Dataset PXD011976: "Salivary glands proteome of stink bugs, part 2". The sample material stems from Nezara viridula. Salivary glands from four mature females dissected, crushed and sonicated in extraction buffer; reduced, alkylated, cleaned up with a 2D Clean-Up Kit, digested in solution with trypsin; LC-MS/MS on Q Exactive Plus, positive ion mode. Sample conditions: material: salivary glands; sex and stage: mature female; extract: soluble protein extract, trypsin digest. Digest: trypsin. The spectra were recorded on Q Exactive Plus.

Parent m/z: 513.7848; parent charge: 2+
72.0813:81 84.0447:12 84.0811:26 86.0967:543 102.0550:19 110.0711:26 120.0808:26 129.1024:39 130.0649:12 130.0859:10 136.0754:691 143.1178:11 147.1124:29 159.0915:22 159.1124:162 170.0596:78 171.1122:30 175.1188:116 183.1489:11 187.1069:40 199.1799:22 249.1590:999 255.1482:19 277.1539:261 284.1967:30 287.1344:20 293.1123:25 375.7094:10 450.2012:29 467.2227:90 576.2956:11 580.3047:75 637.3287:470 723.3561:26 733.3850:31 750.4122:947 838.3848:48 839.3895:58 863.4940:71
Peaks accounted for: 175.1188 is y1; 467.2227 is y3; 580.3047 is y4; 637.3287 is y5; 750.4122 is y6; 375.7094 is y6++; 863.4940 is y7; 277.1539 is b2; 287.1344 is y2-NH3; 450.2012 is y3-NH3; 733.3850 is y6-NH3; 249.1590 is a2; 143.1178 is int. LG-CO; 171.1122 is int. LG; 284.1967 is int. ILG; 293.1123 is int. YE; 84.0447 is imm(E-H2O); 86.0967 is imm(L/I); 102.0550 is imm(E); 136.0754 is imm(Y)
Possible identities: {"YILGLYER": "confident, 99%"}
Chemical formula: C49H75N11O13
Monoisotopic mass: 1025.5546 Da
Precursor error: +0.5 ppm
Backbone bonds with an ion: 6 of 7
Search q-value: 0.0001
From protein: Prolyl-tRNA synthetase (NEZAVI_LOCUS3256, A0A9P0H018)
Protein's organism: Nezara viridula
Order not shown by the fragments: Y6-E7